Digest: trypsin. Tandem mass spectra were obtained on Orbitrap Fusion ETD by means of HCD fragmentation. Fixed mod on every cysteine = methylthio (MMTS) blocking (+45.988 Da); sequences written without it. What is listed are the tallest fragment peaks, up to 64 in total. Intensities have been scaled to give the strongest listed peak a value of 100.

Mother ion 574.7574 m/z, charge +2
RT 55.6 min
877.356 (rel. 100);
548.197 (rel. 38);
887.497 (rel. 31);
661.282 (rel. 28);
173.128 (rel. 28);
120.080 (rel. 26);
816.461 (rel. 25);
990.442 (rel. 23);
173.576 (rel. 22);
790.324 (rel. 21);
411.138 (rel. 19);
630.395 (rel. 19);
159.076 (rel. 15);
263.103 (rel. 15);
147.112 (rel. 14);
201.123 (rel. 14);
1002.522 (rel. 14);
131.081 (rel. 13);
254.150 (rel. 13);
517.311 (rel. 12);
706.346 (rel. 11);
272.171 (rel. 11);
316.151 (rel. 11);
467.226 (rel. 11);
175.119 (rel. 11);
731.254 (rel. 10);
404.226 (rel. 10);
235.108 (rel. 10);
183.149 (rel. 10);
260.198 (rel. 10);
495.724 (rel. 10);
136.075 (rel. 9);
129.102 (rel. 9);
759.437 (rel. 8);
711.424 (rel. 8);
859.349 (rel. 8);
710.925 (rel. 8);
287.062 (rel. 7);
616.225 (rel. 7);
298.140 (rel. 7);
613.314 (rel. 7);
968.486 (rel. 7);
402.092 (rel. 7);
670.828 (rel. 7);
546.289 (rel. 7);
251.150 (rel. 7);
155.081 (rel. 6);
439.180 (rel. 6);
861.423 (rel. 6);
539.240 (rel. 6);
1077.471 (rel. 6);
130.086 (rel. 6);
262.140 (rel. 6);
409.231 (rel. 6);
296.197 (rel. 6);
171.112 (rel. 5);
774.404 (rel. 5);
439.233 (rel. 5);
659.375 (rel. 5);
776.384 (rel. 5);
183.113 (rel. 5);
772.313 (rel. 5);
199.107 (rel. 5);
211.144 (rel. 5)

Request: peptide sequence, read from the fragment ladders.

Charge 2+ and m/z 574.7574 put the neutral mass of the precursor at 1147.500 Da.

From the C-terminus, the y series, with water plus one proton (19.018) as its origin:
y1 147.112: +128.094 = K
y2 262.140: +115.028 = D
y3 411.138: +148.998 = C(+45.99)
y4 548.197: +137.059 = H
y5 661.282: +113.085 = L/I
y6 790.324: +129.042 = E
y7 877.356: +87.032 = S
y8 990.442: +113.086 = L/I
y9 1077.471: +87.029 = S
Remaining mass between the last y ion and MH+: 71.04 = A

The peptide assignment is ASLSELHCDK, for which the calculated mass is 1147.500 Da. The masses do not tell L from I, so that choice is not read from the ladders.

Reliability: 0.99
Ions assigned:
147.112 → y1
262.140 → y2
411.138 → y3
548.197 → y4
661.282 → y5
790.324 → y6
877.356 → y7
439.180 → y7^2
990.442 → y8
495.724 → y8^2
1077.471 → y9
539.240 → y9^2
159.076 → b2
129.102 → y1-H2O
130.086 → y1-NH3
772.313 → y6-H2O
859.349 → y7-H2O
254.150 → b3-H2O
131.081 → a2
173.128 → int. SL-CO
183.113 → int. SL-H2O
201.123 → int. SL
251.150 → int. LH
287.062 → int. HC
402.092 → int. HCD
467.226 → int. SELH